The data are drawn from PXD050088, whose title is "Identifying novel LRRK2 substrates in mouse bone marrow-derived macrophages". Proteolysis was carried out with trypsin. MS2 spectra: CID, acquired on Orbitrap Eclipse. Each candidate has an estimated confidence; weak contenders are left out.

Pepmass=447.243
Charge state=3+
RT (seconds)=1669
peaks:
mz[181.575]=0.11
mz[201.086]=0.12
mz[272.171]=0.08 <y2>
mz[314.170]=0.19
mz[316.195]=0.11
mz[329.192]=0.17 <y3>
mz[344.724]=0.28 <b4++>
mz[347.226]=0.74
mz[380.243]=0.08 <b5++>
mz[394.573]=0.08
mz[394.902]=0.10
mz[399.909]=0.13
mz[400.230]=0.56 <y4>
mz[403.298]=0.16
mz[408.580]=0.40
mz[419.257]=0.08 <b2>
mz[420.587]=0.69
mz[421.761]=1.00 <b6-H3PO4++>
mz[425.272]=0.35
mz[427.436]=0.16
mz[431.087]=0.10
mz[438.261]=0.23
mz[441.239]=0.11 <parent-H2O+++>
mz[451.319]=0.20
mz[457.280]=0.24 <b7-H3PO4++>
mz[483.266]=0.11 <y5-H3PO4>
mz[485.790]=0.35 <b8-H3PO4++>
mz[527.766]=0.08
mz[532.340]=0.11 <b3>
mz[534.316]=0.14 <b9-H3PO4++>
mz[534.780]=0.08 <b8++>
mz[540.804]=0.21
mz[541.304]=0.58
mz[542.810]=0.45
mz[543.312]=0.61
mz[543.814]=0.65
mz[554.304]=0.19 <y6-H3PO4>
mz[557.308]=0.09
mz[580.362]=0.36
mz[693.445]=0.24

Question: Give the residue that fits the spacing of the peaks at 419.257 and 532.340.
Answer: The separation is 113.083, consistent with leucine or isoleucine (L/I) at residue mass 113.084.

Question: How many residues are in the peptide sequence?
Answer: 10 residues.

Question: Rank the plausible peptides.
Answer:
1. (tmtpro)-GGLRAT(ph)AGPR	99%

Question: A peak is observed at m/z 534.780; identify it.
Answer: The peak at m/z 534.780 comes from b8++, that is, the first 8 residues (GGLRATAG), charge 2+.

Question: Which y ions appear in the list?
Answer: y2, y3 and y4.

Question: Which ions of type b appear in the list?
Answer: b2, b3, b4, b5 and b8.

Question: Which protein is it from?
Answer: Liprin-beta-2 (Ppfibp2, O35711), residues 534 to 543.